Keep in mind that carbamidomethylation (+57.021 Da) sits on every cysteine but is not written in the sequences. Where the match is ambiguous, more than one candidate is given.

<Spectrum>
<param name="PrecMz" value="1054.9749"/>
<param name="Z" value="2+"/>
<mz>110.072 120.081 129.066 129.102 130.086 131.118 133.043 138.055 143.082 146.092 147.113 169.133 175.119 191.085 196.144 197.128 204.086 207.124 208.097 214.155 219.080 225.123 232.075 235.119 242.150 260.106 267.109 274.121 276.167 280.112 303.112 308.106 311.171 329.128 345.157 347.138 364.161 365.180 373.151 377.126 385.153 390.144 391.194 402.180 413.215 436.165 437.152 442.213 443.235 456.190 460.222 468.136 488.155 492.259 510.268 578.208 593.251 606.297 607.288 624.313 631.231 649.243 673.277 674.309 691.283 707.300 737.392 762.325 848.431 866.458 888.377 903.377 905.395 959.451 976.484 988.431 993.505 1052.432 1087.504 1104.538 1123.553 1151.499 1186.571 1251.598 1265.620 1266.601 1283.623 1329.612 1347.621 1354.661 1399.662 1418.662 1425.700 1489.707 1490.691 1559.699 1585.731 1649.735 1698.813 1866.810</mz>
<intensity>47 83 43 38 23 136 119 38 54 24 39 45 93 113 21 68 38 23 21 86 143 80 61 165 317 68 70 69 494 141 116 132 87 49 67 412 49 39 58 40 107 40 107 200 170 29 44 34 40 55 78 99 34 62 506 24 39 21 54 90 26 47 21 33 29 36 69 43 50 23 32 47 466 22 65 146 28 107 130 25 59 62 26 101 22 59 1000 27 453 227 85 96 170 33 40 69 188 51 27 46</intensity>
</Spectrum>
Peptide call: SMQICAAPVVM(+15.99)PTNSDDTR
Estimated probability: 99%
Other possibilities: none
Modified residues: oxidation on M11; Formula: C84H141N25O32S3; Matched intensity: 64%; Backbone bonds with an ion: 14 of 18; Precursor neutral mass: 2107.935 Da; Stretches of unproven order: S1-M2, P8-V9, P12-T13, S15-D16
Peaks accounted for: {"1283.623": "y12-CH4SO", "276.167": "y2", "905.395": "y8", "1347.621": "y12", "347.138": "b3", "242.150": "int QI", "1354.661": "y13-CH4SO", "402.180": "int QIC", "1585.731": "b15-H2O", "1425.700": "y14-CH4SO", "988.431": "y9-CH4SO", "219.080": "b2", "1087.504": "y10-CH4SO", "133.043": "imm C(cam)", "303.112": "int CAA", "191.085": "a2", "1052.432": "y9", "391.194": "y3", "1418.662": "y13", "175.119": "y1", "214.155": "int QI-CO", "460.222": "b4", "274.121": "int IC", "260.106": "int MQ", "197.128": "int PV", "345.157": "int ICA", "1151.499": "y10", "232.075": "int CA", "143.082": "int AA", "1649.735": "y15", "329.128": "b3-H2O", "169.133": "int PV-CO", "762.325": "b7", "1490.691": "y14 isotope", "443.235": "int PVVM(+15.99)", "593.251": "y5", "707.300": "y6", "442.213": "b4-H2O", "1489.707": "y14", "674.309": "y12++", "888.377": "y8-NH3", "691.283": "b6", "1329.612": "y12-H2O", "1698.813": "y16-CH4SO", "1186.571": "y11-CH4SO", "673.277": "b6-H2O"}

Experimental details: Organisms in this study: Spodoptera frugiperda and Trichoplusia ni. Sample conditions: strain: Sf21; material: cells; extract: tryptic peptides, high pH reversed-phase prefractionated; method: MaxQuant Andromeda peak list, HCD FTMS. Digest: trypsin. Charge deconvolution was applied to those fragments whose charge was readable.